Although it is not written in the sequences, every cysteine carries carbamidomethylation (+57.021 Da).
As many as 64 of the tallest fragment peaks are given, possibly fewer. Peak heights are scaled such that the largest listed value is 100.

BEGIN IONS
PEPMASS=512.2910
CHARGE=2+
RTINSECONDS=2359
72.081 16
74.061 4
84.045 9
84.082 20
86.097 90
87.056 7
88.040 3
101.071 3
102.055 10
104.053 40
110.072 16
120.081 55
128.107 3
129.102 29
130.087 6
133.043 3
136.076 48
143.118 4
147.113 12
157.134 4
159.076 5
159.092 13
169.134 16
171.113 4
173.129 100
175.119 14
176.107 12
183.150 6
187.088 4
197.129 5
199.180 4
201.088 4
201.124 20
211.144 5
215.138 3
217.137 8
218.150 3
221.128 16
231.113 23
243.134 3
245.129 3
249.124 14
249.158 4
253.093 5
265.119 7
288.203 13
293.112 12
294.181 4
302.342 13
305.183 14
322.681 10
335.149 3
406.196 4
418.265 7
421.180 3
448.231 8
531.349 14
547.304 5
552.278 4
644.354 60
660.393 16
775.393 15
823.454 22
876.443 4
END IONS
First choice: SLYEILSAK [99%]
PTMs: none
Calculated monoisotopic mass: 1022.5648 Da
Mass error: +2.6 ppm
Matched intensity: 47%
Cleavages seen: 7 of 8
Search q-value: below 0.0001
Residues the ladder does not order: S1-L2
Assigned peaks:
173.13  a2+
86.10  Imm-L/I
136.08  Imm-Y
129.10  y1-H2O+
823.45  y7+
201.12  b2+
84.08  Imm-K-NH3
660.39  y6+
531.35  y5+
305.18  y3+
147.11  y1+
102.06  Imm-E
84.05  Imm-E-H2O
418.27  y4+
130.09  y1-NH3+
406.20  int. LYE
218.15  y2+
Probably mixed in: FTMPVLCR (2+, m/z 512.26): y1+ 175.12, b2+ 249.12, y2+ 335.15, y3+ 448.23, y4+ 547.30, y5+ 644.35, y6+ 775.39, y7+ 876.44

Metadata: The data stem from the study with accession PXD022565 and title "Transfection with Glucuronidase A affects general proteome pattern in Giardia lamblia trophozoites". Derived from Giardia duodenalis assemblage B. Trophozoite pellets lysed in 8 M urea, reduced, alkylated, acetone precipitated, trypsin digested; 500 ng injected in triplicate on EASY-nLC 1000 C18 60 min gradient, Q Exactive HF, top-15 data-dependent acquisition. The sample: strain: WBC6; material: trophozoites; genotype: wild type (untransfected); medium: modified TYI-S-33. The proteins were cleaved with trypsin. Data were collected with HCD fragmentation on Q Exactive HF.